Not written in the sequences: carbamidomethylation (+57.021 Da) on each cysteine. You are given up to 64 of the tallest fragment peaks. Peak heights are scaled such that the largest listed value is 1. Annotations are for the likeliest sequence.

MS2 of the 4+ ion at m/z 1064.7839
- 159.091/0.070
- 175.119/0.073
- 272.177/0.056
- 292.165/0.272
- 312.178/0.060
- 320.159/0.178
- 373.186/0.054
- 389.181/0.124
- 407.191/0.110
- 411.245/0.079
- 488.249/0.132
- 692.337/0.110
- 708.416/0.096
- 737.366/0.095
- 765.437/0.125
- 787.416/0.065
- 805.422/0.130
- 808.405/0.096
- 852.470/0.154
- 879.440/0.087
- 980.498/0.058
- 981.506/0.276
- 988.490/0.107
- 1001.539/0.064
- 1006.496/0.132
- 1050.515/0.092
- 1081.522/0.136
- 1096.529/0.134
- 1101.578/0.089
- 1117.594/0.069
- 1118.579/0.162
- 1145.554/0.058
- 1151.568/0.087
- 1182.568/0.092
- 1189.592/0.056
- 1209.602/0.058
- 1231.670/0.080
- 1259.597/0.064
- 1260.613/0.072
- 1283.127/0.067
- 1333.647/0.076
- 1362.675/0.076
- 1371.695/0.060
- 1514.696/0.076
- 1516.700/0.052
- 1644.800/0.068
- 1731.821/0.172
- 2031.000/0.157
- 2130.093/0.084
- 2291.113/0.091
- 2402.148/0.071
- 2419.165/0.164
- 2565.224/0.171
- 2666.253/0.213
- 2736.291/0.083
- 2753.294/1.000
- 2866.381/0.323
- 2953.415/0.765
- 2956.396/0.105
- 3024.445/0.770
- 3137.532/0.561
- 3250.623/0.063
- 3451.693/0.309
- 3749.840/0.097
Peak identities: 175.119 (y1 +R), 312.178 (y2 +H), 411.245 (y3 +V), 708.416 (y6 +PSI), 765.437 (y7 +G), 852.470 (y8 +S), 981.506 (y9 +E), 1096.529 (y10 +D), 1259.597 (y11 +Y), 1516.700 (y13 +QE), 1644.800 (y14 +K), 1731.821 (y15 +S), 2031.000 (y17 +WI), 1081.522 (y18^2 +M), 1145.554 (y19^2 +Q), 2565.224 (y21 +FQ), 1283.127 (y21^2), 2666.253 (y22 +T), 1333.647 (y22^2), 2753.294 (y23 +S), 2866.381 (y24 +L), 2953.415 (y25 +S), 3024.445 (y26 +A), 3137.532 (y27 +L), 3250.623 (y28 +I), 3451.693 (y31 +GGS), 320.159 (b2 +K(fo)Y), 407.191 (b3 +S), 692.337 (b5 +VW), 805.422 (b6 +I), 1006.496 (b9 +GGS), 2736.291 (y23-NH3), 389.181 (b3-H2O), 488.249 (b4-H2O), 787.416 (b6-H2O), 988.490 (b9-H2O), 1101.578 (b10-H2O), 292.165 (a2), 373.186 (int SVW), 159.091 (Imm-W)
Match: K(fo)YSVWIGGSILASLSTFQQMWISKQEYDESGPSIVHR
Probability: 0.80
Close rivals: (fo)-KYSVWIGGSILASLSTFQQMWISKQEYDESGPSIVHR, probability 0.05
Measured neutral mass: 4255.106 Da

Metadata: Origin (species): Homo sapiens. FFPE kidney sections on PEN slides, deparaffinized; glomeruli laser-microdissected; proteins extracted by heating at 98°C in Tris/zwittergent, reduced with TCEP, alkylated with iodoacetamide, digested with trypsin/LysC; label-free LC-MS/MS on Q Exactive. Experimental condition: material: kidney glomeruli (laser-microdissected, FFPE biopsy); clinical group: membranous nephropathy. Enzyme used for proteolysis: trypsin. MS instrument: Q Exactive.